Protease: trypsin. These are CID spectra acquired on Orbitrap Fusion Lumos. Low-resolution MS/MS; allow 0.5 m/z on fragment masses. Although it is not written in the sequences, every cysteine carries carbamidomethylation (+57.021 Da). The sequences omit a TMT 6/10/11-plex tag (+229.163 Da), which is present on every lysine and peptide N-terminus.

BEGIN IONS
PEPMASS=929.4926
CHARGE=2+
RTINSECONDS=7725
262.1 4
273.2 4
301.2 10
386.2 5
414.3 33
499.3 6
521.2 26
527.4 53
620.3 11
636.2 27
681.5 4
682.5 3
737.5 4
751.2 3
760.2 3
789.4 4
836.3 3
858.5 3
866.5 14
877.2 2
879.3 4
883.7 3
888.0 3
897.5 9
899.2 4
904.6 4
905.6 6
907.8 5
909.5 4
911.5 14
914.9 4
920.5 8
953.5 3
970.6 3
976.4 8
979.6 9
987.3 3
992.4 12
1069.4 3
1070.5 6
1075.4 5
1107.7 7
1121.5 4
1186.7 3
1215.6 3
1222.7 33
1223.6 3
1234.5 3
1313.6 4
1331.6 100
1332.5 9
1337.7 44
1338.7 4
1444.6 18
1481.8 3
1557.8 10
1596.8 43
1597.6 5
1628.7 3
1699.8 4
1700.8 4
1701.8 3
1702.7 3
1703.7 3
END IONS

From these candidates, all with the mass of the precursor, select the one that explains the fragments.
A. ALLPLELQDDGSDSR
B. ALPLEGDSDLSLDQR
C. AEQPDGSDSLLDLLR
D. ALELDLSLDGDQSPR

A, sequence ALLPLELQDDGSDSR. b and y ion matches: 22 for A, 5 for B, 3 for C and 4 for D.

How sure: 0.99
Identified fragments: y2 (262.1), y5 (521.2), y6 (636.2), y7 (751.2), y8 (879.3), y9 (992.4), y10 (1121.5), y11 (1234.5), y12 (1331.6), y13 (1444.6), y14 (1557.8), b1 (301.2), b2 (414.3), b3 (527.4), b5 (737.5), b6 (866.5), b7 (979.6), b8 (1107.7), b9 (1222.7), b10 (1337.7), b12 (1481.8), b13 (1596.8), y12-H2O (1313.6), a1 (273.2), a2 (386.2), a3 (499.3), precursor-H2O²⁺ (920.5), b9 iso1 (1223.6), y12 iso1 (1332.5), b10 iso1 (1338.7), b13 iso1 (1597.6)